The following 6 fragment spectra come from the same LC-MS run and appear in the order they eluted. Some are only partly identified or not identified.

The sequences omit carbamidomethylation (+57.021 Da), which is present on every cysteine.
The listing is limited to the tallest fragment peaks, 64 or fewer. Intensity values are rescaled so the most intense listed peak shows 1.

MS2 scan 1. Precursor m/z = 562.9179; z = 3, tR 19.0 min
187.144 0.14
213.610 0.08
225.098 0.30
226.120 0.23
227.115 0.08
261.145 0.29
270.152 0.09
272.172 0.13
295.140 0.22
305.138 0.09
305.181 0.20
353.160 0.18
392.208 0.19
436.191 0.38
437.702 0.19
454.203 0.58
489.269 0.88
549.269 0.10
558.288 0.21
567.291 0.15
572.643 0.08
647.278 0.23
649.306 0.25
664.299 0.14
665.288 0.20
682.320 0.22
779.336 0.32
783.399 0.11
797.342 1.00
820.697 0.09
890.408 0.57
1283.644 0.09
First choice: HSQTIDDP(ox)QCPSGTK
How sure: 0.75
Runners-up: none found
What each peak is:
m/z 797.342: b7
m/z 489.269: y5
m/z 454.203: b4
m/z 890.408: y8
m/z 436.191: b4-H2O
m/z 779.336: b7-H2O
m/z 225.098: b2
m/z 649.306: y6
m/z 682.320: b6
m/z 665.288: b6-NH3
m/z 305.181: y3
m/z 392.208: y4
m/z 353.160: b3
m/z 567.291: b5
m/z 664.299: b6-H2O
m/z 549.269: b5-H2O

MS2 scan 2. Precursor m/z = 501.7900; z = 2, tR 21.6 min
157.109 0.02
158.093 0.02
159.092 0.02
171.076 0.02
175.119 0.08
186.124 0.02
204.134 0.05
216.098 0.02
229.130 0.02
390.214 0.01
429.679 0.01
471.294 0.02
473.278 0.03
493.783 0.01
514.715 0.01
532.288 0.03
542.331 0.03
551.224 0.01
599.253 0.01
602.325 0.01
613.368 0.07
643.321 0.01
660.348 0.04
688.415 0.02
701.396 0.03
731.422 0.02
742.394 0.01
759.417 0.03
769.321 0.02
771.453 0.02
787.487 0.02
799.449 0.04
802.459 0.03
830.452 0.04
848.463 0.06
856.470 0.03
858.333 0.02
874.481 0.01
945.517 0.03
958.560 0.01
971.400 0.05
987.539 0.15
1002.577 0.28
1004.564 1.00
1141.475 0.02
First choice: TNVK(me2)AAWGK
How sure: 0.40
Runners-up: none found
What each peak is:
m/z 1002.577: precursor
m/z 613.368: b6
m/z 204.134: y2
m/z 799.449: b7
m/z 856.470: b8
m/z 532.288: y5
m/z 542.331: b5
m/z 471.294: b4
m/z 159.092: imm W
m/z 216.098: b2
m/z 771.453: a7
m/z 787.487: y7
m/z 688.415: y6
m/z 186.124: y2-H2O
m/z 390.214: y3

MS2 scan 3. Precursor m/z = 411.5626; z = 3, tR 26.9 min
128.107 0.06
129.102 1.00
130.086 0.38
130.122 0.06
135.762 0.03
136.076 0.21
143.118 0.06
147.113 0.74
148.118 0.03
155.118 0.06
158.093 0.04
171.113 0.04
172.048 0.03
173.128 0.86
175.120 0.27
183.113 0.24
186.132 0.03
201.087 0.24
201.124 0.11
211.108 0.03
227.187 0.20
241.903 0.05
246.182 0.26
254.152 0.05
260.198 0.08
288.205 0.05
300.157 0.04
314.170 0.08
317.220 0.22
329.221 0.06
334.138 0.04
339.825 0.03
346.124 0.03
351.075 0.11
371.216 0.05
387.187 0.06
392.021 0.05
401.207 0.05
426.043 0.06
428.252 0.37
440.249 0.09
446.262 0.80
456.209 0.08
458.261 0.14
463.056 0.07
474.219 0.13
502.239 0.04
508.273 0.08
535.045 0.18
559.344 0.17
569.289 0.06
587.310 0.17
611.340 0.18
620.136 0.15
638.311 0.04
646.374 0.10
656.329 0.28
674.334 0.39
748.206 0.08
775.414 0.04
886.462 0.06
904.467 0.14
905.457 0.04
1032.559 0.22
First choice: none found

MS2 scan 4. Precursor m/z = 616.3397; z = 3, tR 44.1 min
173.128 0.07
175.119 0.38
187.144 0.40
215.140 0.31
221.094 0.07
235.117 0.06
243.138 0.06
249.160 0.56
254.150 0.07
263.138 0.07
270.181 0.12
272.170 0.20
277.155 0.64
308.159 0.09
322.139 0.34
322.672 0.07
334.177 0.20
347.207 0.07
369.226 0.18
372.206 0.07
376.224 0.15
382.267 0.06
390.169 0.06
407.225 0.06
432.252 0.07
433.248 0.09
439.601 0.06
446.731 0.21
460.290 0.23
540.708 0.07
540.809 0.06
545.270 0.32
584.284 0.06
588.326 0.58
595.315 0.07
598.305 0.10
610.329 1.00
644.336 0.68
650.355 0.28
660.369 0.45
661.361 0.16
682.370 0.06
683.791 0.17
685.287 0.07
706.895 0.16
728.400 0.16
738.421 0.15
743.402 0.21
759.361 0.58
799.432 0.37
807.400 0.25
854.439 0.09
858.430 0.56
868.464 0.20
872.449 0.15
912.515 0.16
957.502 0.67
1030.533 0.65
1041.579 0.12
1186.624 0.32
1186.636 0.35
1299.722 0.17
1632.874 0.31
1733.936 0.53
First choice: ITGYIIK(fo)YEKPGSPPR
How sure: 0.90
Runners-up: none found
Cleavages seen: 11 of 15
What each peak is:
m/z 610.329: y6
m/z 1030.533: y9
m/z 1733.936: y15
m/z 187.144: a2
m/z 175.119: y1
m/z 322.139: int. TGY
m/z 1186.624: y10
m/z 1632.874: y14
m/z 215.140: b2
m/z 650.355: y11(2+)
m/z 272.170: y2
m/z 334.177: int. GYI
m/z 369.226: y3
m/z 1299.722: y11
m/z 706.895: y12(2+)
m/z 738.421: y7
m/z 433.248: int. IK(fo)Y
m/z 254.150: b3-H2O

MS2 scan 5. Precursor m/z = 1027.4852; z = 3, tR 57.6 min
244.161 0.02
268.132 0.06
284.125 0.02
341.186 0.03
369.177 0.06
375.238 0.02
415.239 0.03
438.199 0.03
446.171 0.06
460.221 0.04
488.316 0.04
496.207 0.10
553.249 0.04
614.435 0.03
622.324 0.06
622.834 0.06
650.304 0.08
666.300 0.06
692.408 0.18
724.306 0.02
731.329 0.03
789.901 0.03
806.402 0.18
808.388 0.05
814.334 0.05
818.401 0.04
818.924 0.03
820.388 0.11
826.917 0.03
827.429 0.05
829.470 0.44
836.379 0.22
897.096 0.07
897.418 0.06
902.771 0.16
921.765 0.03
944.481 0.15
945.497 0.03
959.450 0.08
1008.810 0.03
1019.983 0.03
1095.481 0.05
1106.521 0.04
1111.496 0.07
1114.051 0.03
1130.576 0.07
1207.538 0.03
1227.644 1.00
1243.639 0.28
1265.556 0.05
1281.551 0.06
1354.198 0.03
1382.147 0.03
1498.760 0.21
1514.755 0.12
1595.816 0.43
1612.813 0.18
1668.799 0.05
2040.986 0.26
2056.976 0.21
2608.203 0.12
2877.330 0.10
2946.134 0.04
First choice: GFP(ox)GPP(ox)GPDGLP(ox)GSM(ox)GPPGTP(ox)SVDHGFLVTR
How sure: 0.25
Runners-up: none found
What each peak is:
m/z 829.470: y7
m/z 1595.816: y15
m/z 1243.639: y11
m/z 2056.976: y20
m/z 1498.760: y14
m/z 692.408: y6
m/z 944.481: y8
m/z 959.450: y29(3+)
m/z 1130.576: y10
m/z 1281.551: b14
m/z 622.324: y11(2+)
m/z 369.177: int. PGTP(ox)
m/z 818.401: y16-NH3(2+)
m/z 488.316: y4
m/z 438.199: int. P(ox)GPP(ox)G
m/z 921.765: y28(3+)
m/z 826.917: y16(2+)
m/z 1382.147: y28(2+)
m/z 789.901: y15-NH3(2+)
m/z 415.239: y7(2+)
m/z 1114.051: y22(2+)
m/z 1019.983: y20-H2O(2+)
m/z 375.238: y3

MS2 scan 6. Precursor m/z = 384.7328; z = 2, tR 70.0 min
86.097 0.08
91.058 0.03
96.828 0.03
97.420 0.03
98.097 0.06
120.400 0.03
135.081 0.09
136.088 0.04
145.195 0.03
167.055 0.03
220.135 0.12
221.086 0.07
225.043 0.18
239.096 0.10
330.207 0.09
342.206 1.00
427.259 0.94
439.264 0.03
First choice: none found

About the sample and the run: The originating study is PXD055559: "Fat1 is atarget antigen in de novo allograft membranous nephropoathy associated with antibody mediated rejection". Sample species: Homo sapiens. Sample details: material: kidney allograft glomeruli (laser-microdissected, FFPE). The peptides result from digestion with trypsin. Acquisition was done on Q Exactive.